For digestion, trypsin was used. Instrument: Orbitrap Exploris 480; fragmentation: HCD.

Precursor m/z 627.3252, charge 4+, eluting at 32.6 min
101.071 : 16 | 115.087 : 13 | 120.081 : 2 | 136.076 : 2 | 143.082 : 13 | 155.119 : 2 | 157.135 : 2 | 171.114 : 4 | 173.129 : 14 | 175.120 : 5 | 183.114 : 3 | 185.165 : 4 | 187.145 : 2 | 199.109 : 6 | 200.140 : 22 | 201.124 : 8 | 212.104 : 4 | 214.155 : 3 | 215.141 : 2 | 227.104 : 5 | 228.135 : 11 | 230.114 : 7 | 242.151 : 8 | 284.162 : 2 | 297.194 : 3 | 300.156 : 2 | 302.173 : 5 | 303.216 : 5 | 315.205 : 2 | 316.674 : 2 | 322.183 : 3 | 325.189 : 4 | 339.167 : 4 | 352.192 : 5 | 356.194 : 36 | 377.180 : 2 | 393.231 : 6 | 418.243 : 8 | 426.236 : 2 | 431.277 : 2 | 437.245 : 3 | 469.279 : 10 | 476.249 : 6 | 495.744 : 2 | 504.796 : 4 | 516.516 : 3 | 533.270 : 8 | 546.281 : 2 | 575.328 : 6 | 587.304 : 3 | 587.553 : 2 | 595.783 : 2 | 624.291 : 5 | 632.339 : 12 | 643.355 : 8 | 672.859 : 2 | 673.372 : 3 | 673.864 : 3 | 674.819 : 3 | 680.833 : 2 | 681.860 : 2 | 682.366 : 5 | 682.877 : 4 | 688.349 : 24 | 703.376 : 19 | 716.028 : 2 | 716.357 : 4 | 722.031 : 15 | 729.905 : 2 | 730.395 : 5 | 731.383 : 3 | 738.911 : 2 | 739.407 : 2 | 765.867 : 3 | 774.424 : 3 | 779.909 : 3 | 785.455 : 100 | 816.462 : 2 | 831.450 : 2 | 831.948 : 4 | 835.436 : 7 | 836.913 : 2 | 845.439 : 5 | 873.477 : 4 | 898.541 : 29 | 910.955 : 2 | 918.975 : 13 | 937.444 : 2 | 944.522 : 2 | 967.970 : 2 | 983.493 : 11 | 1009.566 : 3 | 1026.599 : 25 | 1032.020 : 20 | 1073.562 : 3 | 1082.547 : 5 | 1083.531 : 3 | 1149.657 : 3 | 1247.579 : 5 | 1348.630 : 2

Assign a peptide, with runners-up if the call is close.
AASITPEFMTRLDEAGIAVDDRK
Chance of being right: 0.99
Could also be: none

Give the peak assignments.
303.216 y2; 418.243 y3; 533.270 y4; 632.339 y5; 316.674 y5(2+); 703.376 y6; 352.192 y6(2+); 816.462 y7; 873.477 y8; 437.245 y8(2+); 944.522 y9; 1073.562 y10; 779.909 y14(2+); 845.439 y15(2+); 918.975 y16(2+); 983.493 y17(2+); 1032.020 y18(2+); 688.349 y18(3+); 1082.547 y19(2+); 722.031 y19(3+); 143.082 b2; 230.114 b3; 212.104 b3-H2O; 325.189 b4-H2O; 426.236 b5-H2O; 836.913 b16-H2O(2+); 115.087 a2; 242.151 AGI internal; 284.162 SIT-H2O internal; 302.173 SIT internal; 120.081 immonium F

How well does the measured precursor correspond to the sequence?
From the calculated m/z, 627.3206, an error of +7.3 ppm follows.

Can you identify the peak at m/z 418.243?
At m/z 418.243: y3, corresponding to the last 3 residues (DRK), charge 1+.

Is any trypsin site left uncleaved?
2, namely after R11 and R22.

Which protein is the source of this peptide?
Thioredoxin reductase, putative (DVU_1457, Q72C27, Nitratidesulfovibrio vulgaris), residues 175 to 197.